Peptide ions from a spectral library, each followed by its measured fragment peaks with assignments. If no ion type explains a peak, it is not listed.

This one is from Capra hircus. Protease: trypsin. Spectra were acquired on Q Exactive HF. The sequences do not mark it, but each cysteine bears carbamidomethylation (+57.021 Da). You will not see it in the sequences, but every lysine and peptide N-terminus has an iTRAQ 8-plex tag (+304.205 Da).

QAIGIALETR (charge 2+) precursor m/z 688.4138
112.087 [12] <imm(R-17)>
158.092 [24] <y1-17>
171.114 [9] <int(IG)>
175.119 [72] <y1>
185.129 [10] <int(AI)>
242.150 [18] <int(AIG)>
259.141 [27] <y2-17>
276.167 [100] <y2>
355.235 [13] <int(AIGI)>
405.273 [17] <a1>
433.268 [93] <b1>
476.312 [16] <a2>
504.305 [46] <b2>
518.293 [9] <y4>
617.389 [19] <b3>
674.410 [34] <b4>
702.412 [7] <y6>
759.436 [68] <y7>
787.498 [24] <b5>
858.531 [22] <b6>
872.523 [49] <y8>
943.559 [82] <y9>
Probability: 99%